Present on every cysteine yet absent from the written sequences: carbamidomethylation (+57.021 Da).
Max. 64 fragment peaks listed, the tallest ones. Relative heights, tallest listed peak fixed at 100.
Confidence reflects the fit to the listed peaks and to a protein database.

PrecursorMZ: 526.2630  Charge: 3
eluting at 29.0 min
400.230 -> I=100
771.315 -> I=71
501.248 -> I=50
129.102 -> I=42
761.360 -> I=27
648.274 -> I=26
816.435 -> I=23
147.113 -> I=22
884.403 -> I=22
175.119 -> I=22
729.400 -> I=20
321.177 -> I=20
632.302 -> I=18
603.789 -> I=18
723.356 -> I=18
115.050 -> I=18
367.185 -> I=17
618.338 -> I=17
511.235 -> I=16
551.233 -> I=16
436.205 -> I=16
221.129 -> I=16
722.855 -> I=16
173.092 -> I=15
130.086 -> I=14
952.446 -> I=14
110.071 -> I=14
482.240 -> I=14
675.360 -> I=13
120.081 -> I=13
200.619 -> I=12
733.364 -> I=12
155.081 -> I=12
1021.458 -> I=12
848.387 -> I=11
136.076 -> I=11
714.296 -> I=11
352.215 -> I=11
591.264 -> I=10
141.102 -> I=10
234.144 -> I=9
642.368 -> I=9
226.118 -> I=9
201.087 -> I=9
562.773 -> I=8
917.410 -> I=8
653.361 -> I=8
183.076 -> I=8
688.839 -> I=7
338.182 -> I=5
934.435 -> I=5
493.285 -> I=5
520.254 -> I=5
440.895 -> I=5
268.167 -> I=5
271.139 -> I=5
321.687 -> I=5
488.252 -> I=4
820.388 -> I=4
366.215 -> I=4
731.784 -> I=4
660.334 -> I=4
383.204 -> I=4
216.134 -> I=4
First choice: GFRDDGLSSK[GG]PQR (prob. 90%)
Elemental formula: C65H105N23O23 | Theoretical neutral mass: 1575.7754 Da | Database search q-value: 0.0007 | Species: Mus musculus | Neutral mass: 1575.767 Da | Stretches of unproven order: G1-G6, P11-Q12
Matched peaks:
y3 400.230
b7 761.360
b6 648.274
y6 816.435
y1 175.119
y5 729.400
Imm-F 120.081
y3++ 200.619
a7 733.364
b8 848.387
y4 642.368
b9-H2O 917.410
y4++ 321.687
a8 820.388
y3-NH3 383.204

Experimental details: The sample originates from Mus musculus. Proteins were proteolysed with trypsin. Run on Q Exactive, fragmented with HCD.